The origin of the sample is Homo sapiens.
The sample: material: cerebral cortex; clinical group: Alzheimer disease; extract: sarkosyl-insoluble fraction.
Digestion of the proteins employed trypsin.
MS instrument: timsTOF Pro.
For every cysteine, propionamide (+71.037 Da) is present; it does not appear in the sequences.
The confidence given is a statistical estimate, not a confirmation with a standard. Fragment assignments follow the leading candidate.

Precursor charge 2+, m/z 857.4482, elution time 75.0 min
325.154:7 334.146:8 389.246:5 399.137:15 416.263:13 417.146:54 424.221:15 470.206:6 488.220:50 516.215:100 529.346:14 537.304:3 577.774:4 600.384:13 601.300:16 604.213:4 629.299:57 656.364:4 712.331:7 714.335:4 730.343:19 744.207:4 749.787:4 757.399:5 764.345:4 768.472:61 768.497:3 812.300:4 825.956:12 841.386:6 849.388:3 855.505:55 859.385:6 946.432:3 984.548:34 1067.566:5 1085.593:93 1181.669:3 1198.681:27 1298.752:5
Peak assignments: 416.263 (y3+); 529.346 (y4+); 600.384 (y5+); 768.472 (y7+); 855.505 (y8+); 984.548 (y9+); 1085.593 (y10+); 1198.681 (y11+); 417.146 (b4+); 516.215 (b5+); 629.299 (b6+); 730.343 (b7+); 859.385 (b8+); 946.432 (b9+); 1181.669 (y11-NH3+); 757.399 (y14-H2O++); 399.137 (b4-H2O+); 712.331 (b7-H2O+); 841.386 (b8-H2O+); 488.220 (a5+); 601.300 (a6+); 334.146 (int(SM(+15.99)V))
Proposed sequence: (-18.01)-EASM(+15.99)VITESPAALQLR
Confidence: more likely than not